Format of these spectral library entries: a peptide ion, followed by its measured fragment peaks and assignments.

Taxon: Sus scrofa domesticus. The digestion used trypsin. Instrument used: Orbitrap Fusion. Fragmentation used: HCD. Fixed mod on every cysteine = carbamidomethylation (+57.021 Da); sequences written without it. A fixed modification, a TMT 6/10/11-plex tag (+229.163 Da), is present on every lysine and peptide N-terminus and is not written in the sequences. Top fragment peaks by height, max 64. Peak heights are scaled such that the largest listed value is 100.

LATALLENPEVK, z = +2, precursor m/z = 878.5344
101.071 4
110.071 30
120.081 5
136.075 4
173.149 5
173.487 10
173.497 29
175.119 12
175.156 4
188.159 6
230.170 100 cleaved tag
240.097 5
248.181 20
266.124 6
273.212 4
301.207 8
315.259 16 a1
343.254 28 b1
376.276 45 y1
386.296 5 a2
414.292 24 b2
426.251 10
433.298 4
440.248 16
448.761 20
475.345 15 y2
477.323 8
489.360 4
490.280 6
504.278 27
512.791 11
515.340 17 b3
542.350 11
568.307 27
586.376 21 b4
603.825 12
631.417 14
643.397 6
671.393 28
671.465 5 a5
699.461 23 b5
699.921 5
700.385 5
701.440 28 y4
714.434 6
717.883 4
742.431 41
753.454 4
775.395 9
805.498 10
812.545 13 b6
815.483 12 y5
817.972 5
853.489 9
880.492 4
917.520 4
941.587 12 b7
944.526 11 y6
974.060 6
1031.572 4
1055.631 11 b8
1057.613 8 y7
1145.628 5
1170.695 5 y8
ID confidence: 99%